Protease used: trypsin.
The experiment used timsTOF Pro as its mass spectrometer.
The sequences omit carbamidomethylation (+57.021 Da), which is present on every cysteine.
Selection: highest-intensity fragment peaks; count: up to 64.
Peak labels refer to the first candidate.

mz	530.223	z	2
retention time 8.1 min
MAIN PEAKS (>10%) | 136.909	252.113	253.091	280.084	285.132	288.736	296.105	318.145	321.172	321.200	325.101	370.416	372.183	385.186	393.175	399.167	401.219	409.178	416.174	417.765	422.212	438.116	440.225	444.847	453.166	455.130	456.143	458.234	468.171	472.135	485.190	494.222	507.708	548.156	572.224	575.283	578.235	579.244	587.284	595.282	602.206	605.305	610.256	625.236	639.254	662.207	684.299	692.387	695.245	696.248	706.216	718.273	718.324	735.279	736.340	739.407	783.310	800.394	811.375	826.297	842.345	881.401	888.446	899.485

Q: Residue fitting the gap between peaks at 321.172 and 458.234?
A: The gap equals 137.062 and corresponds to histidine (H), which has a residue mass of 137.059.

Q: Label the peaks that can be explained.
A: 296.105 a2; 321.172 y3; 416.174 int. MFH; 440.225 y4-H2O; 458.234 y4; 587.284 y5-H2O; 602.206 b4; 605.305 y5; 718.324 y6-H2O; 736.340 y6; 826.297 b6; 881.401 y7-H2O

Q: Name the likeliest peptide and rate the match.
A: CYMFHSSK (0.99)

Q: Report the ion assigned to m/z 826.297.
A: m/z 826.297 is labelled b6, which refers to the first 6 residues (CYMFHS), charge 1+.